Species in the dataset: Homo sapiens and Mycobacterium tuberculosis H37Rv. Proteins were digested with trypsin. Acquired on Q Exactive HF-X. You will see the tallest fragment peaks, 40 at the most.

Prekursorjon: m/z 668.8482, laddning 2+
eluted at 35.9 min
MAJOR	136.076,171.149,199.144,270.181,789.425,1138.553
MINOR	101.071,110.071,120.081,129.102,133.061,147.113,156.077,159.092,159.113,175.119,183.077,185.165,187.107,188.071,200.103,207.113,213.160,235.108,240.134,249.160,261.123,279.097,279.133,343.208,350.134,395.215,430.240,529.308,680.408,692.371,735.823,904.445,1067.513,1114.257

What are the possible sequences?
1. VVAYDPYVSPAR [0.99]

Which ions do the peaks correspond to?
136.076 = immonium Y, 159.113 = internal VS-CO, 171.149 = a2, 175.119 = y1, 187.107 = internal VS, 199.144 = b2, 207.113 = internal AY-CO, 235.108 = internal AY, 261.123 = internal PY, 270.181 = b3, 279.097 = internal YD, 343.208 = y3, 350.134 = internal AYD, 395.215 = y7++, 430.240 = y4, 529.308 = y5, 692.371 = y6, 789.425 = y7, 904.445 = y8, 1067.513 = y9, 1138.553 = y10

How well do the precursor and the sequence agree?
Calc. m/z 668.8484, error -0.3 ppm.